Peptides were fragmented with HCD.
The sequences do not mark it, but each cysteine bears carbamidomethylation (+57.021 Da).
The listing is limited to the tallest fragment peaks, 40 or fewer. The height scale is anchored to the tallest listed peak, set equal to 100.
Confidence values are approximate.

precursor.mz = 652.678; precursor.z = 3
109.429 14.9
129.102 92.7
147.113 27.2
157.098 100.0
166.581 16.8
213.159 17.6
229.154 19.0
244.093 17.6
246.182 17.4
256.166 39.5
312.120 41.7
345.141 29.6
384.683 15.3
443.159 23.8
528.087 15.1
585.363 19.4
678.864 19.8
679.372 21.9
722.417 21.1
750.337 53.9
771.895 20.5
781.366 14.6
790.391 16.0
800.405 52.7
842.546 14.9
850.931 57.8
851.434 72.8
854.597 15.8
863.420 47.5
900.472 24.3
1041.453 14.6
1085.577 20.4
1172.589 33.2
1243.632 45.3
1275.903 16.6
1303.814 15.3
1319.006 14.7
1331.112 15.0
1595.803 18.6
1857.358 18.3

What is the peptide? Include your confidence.
[Carbamyl]-LVTGGEIASTFDHPELVK [very strong]

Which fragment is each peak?
a1: 129.10
y1: 147.11
b1: 157.10
int(LV): 213.16
y2-NH3: 229.15
int(GGE): 244.09
y2: 246.18
b2: 256.17
int(TGGE): 345.14
y5: 585.36
y12^2: 678.86
y12^2 M+1: 679.37
y6: 722.42
y14^2: 771.90
y15^2: 800.41
y16^2: 850.93
y16^2 M+1: 851.43
y17^2: 900.47
y9: 1085.58
y10: 1172.59
y11: 1243.63

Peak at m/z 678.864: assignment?
At m/z 678.864: y12^2, corresponding to the last 12 residues (IASTFDHPELVK), charge 2+.

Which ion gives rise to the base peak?
m/z 157.098: b1, the first residue (L), charge 1+.

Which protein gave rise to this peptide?
T-complex protein 1 subunit beta (CCT2, P78371), residues 325 to 342.